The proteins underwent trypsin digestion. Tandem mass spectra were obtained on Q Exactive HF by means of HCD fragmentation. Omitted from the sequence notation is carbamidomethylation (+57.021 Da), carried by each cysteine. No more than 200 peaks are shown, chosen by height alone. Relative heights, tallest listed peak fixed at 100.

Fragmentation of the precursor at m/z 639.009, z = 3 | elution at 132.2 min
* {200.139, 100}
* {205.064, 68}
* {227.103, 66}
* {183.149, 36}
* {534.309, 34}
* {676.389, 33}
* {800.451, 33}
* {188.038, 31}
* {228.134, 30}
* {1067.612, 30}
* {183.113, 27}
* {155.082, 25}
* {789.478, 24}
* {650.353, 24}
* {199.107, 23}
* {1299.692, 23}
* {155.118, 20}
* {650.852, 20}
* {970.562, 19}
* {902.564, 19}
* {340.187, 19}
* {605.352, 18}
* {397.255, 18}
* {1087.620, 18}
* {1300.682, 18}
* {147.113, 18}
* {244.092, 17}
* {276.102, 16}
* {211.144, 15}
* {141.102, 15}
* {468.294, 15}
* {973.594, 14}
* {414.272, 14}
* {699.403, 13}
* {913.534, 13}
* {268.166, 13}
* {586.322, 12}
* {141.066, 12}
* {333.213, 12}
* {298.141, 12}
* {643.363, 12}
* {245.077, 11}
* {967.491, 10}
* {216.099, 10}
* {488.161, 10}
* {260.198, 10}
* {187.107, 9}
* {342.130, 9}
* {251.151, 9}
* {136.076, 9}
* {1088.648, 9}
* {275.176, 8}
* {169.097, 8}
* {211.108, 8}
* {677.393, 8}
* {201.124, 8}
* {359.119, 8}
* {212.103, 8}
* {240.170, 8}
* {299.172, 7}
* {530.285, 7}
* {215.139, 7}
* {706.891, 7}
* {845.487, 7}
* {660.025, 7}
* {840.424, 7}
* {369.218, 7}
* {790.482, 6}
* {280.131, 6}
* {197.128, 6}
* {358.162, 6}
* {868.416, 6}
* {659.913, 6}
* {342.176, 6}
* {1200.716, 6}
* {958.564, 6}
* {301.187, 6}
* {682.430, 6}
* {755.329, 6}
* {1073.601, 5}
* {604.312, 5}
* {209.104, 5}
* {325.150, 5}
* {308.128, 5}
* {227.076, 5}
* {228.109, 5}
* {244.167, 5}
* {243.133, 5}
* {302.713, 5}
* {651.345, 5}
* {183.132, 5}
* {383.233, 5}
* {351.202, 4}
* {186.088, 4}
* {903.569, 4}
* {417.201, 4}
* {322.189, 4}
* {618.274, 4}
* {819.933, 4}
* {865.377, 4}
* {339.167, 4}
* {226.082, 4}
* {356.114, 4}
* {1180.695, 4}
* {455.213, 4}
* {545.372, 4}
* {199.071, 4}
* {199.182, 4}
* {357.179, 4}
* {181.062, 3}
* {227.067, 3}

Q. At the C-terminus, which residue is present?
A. It is lysine (K).

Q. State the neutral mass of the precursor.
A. 1914.005 Da, calculated as (m/z − 1.00728) × 3.

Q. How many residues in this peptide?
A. Residues: 17.

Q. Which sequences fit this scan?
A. NLNEDELNALIAHAHLK (almost certain)

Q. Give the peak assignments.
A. a2 200.139 | y6 676.389 | b2 228.134 | y7 789.478 | y8 902.564 | y5 605.352 | y3 397.255 | y1 147.113 | y4 468.294 | y9 973.594 | internal NEDE 488.161 | y2 260.198 | b2-NH3 211.108 | y6 M+1 677.393 | internal NED 359.119 | internal LNA 299.172 | y7 M+1 790.482 | internal DEL 358.162 | b3 342.176 | y11 1200.716 | b3-NH3 325.150 | y8 M+1 903.569 | internal AHAH 417.201 | internal IAH 322.189 | internal LNE-H2O 339.167 | internal LNE 357.179

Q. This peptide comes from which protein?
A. MICOS complex subunit MIC60-1 (immt-1, Q22505, Caenorhabditis elegans), residues 325 to 341.

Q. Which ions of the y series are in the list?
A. y1, y2, y3, y4, y5, y6, y7, y8, y9 and y11.

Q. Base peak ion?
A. mz=200.139; ion=a2; description=the first 2 residues (NL), charge 1+, minus CO

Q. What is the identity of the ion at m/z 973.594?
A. m/z 973.594: y9, the last 9 residues (ALIAHAHLK), charge 1+.